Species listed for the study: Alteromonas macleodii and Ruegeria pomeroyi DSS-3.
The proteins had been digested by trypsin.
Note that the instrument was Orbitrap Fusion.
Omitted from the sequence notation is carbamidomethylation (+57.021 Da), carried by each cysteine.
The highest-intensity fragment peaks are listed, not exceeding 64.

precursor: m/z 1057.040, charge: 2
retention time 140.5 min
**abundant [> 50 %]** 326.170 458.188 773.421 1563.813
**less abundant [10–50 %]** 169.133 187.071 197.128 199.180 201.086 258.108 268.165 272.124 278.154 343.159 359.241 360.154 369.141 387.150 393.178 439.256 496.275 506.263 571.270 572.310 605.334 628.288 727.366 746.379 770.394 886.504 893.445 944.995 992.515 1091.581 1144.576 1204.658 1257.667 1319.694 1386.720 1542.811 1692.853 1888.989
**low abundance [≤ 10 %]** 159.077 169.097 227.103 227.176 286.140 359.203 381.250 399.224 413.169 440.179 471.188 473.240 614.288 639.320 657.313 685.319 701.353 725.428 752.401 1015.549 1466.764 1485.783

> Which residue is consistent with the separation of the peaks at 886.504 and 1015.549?
The gap is 129.045, which matches glutamate (E), residue mass 129.043.

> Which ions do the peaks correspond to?
- y2 +MK, 278.15
- y3 +D, 393.18
- y4 +I, 506.26
- y5 +V, 605.33
- y7 +PA, 773.42
- y8 +L, 886.50
- y9 +E, 1015.55
- y10 +E, 1144.58
- y11 +I, 1257.67
- y12 +E, 1386.72
- y13 +V, 1485.78
- y14 +G, 1542.81
- b2 +DA, 187.07
- b3 +A, 258.11
- b4 +E, 387.15
- b5 +A, 458.19
- b6 +I, 571.27
- b7 +G, 628.29
- b8 +V, 727.37
- b4-H2O, 369.14
- b5-H2O, 440.18
- a2, 159.08
- internal PAV, 268.17
- internal AAE, 272.12
- internal GVE, 286.14
- internal AAEA, 343.16
- internal LPAV, 381.25
- internal IGVE, 399.22
- internal PAVID, 496.28

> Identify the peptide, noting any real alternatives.
DAAEAIGVEIEELPAVIDMK
Confidence in the match: 0.99

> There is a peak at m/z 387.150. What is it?
m/z 387.150 = b4; the first 4 residues (DAAE), charge 1+.

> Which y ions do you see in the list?
y2, y3, y4, y5, y7, y8, y9, y10, y11, y12, y13 and y14.